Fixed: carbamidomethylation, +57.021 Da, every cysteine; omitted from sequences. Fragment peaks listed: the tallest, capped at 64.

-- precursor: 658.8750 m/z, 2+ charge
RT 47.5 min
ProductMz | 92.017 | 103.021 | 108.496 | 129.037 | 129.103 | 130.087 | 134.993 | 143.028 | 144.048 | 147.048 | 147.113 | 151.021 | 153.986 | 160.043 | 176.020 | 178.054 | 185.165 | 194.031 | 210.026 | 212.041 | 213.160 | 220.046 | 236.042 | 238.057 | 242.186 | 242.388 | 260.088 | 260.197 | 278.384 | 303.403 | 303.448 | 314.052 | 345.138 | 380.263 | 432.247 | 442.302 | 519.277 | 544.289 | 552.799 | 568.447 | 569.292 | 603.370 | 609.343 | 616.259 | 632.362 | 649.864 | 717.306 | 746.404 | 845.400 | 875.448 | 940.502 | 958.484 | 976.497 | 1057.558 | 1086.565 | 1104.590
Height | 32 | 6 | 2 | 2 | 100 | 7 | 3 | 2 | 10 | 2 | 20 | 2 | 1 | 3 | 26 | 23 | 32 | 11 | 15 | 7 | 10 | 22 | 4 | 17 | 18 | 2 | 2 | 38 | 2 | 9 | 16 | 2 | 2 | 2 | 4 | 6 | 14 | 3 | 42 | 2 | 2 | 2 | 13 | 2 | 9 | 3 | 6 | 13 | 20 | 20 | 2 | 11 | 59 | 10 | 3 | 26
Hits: {"VLKTENISGDIK": "secure"}
Elemental formula: C57H101N15O20 | Calculated mass: 1315.7347 Da | Error: +0.5 ppm | Matched intensity: 64% | Bonds covered: 10 of 11 | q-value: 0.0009 | From protein: Exosome complex component 10 homolog (Dvir\GJ23053, B4M173) | Precursor neutral mass: 1315.735 Da | Order not fixed by the main ion series: G9-D10
Assignments: y1 (147.11), y2 (260.20), y4 (432.25), y5 (519.28), y6 (632.36), y7 (746.40), y8 (875.45), y9 (976.50), y10 (1104.59), y10^2 (552.80), y11^2 (609.34), b2 (213.16), b4 (442.30), b10 (1057.56), y1-H2O (129.10), y1-NH3 (130.09), y2-H2O (242.19), y9-H2O (958.48), y10-NH3^2 (544.29), a2 (185.17), precursor-H2O^2 (649.86), internal SGD (260.09), internal TEN (345.14)

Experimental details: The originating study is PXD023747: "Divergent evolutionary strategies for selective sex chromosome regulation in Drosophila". Species: Drosophila virilis. The study asks how the dosage compensation complex selects X-chromosome binding sites in Drosophila virilis compared with D. melanogaster. FLAG-tagged virilis MSL2 was affinity-purified and its interacting proteins identified by label-free mass spectrometry against FLAG-only control pull-downs, with 4 biological replicates each. Sample conditions: treatment: FLAG-only control pull-down; extract: anti-FLAG affinity purification, on-bead tryptic digest. The sample was digested using trypsin. Instrument and fragmentation method: Q Exactive HF, HCD.